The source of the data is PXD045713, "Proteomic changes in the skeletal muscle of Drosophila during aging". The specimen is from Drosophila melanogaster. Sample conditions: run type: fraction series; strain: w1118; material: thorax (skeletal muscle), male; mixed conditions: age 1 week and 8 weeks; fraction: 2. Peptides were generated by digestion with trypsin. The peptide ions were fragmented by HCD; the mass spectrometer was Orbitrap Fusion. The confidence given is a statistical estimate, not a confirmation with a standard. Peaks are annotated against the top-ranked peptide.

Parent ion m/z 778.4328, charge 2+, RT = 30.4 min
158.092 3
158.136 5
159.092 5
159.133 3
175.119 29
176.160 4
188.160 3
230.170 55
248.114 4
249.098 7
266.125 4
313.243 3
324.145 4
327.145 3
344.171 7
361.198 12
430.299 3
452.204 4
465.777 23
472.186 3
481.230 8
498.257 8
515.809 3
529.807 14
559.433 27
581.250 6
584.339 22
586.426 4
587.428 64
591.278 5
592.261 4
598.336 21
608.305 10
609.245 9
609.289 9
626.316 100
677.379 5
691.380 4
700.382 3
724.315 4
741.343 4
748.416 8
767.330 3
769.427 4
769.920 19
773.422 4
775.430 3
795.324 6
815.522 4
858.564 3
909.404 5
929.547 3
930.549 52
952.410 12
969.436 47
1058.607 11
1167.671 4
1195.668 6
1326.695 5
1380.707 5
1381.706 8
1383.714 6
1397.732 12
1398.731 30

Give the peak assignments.
175.119 (y1 +R), 361.198 (y2 +W), 498.257 (y3 +H), 626.316 (y4 +Q), 741.343 (y5 +D), 969.436 (y7 +PM), 587.428 (b1 +[TMT6plex]-K[TMT6plex]), 815.522 (b3 +PM), 930.549 (b4 +D), 465.777 (b4^2+), 1058.607 (b5 +Q), 529.807 (b5^2+), 1195.668 (b6 +H), 598.336 (b6^2+), 691.380 (b7^2+ +W), 158.092 (y1-NH3), 344.171 (y2-NH3), 481.230 (y3-NH3), 608.305 (y4-H2O), 609.289 (y4-NH3), 724.315 (y5-NH3), 952.410 (y7-NH3), 559.433 (a1), 1167.671 (a6), 769.427 (p-H2O^2+), 769.920 (p-NH3^2+), 266.125 (int QH), 324.145 (int HW), 452.204 (int QHW), 472.186 (int PMDQ), 609.245 (int PMDQH), 795.324 (int PMDQHW), 159.092 (W immonium), 230.170 (whole tag)

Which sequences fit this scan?
[TMT6plex]-K[TMT6plex]PMDQHWR
Certainty: 99%
Could also be: none

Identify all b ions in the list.
b1, b3, b4, b5, b6 and b7.

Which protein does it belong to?
Succinate dehydrogenase [ubiquinone] flavoprotein subunit, mitochondrial (SdhA, Q94523), residues 614 to 621.

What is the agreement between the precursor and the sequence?
The m/z calculates to 778.4320, so the error is +1.0 ppm.